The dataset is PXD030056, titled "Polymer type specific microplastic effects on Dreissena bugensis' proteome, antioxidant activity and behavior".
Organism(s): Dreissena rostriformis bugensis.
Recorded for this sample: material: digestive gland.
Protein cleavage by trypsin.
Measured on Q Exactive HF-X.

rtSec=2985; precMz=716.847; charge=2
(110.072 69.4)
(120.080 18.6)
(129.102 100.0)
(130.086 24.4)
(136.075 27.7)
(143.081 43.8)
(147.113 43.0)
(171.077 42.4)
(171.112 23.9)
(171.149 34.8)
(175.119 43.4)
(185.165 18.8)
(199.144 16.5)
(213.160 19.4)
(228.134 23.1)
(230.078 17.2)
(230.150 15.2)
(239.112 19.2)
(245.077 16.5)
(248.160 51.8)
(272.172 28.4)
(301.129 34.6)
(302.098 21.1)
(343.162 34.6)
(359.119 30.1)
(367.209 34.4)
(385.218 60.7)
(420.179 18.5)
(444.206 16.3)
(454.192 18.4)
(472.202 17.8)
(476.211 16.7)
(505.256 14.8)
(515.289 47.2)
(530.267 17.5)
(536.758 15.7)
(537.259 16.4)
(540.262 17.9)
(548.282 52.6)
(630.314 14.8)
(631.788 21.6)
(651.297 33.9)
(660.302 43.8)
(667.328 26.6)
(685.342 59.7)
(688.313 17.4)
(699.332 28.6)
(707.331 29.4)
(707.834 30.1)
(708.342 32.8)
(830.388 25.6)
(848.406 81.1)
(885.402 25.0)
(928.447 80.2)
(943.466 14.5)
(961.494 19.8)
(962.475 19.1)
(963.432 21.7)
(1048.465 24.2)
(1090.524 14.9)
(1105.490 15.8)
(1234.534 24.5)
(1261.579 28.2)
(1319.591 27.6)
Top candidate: LGGDELYHYHTK - confident
Chemical formula: C65H93N17O20; Theoretical neutral mass: 1431.6783 Da; Share of listed intensity explained: 66%; Backbone bonds with an ion: 11 of 11; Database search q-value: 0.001; Protein: Phytanoyl-CoA dioxygenase (DPMN_145385, A0A9D4F5X2); Location: 105-116; Stretches of unproven order: none
Peaks accounted for:
110.072 → Imm-H
129.102 → y1-18
130.086 → y1-17
136.075 → Imm-Y
147.113 → y1
171.112 → b2
228.134 → b3
230.078 → GGD internal
230.150 → y2-18
239.112 → HT internal
245.077 → DE internal
248.160 → y2
301.129 → YH internal
302.098 → GDE internal
343.162 → b4
359.119 → GGDE internal
367.209 → y3-18
385.218 → y3
444.206 → a5
454.192 → b5-18
472.202 → b5
530.267 → y4-18
536.758 → y8-18^2
537.259 → y8-17^2
548.282 → y4
631.788 → y10^2
651.297 → y11-18^2
660.302 → y11^2
667.328 → y5-18
685.342 → y5
707.834 → p-18^2
708.342 → p-17^2
830.388 → y6-18
848.406 → y6
885.402 → b8
943.466 → y7-18
961.494 → y7
1048.465 → b9
1090.524 → y8
1319.591 → y11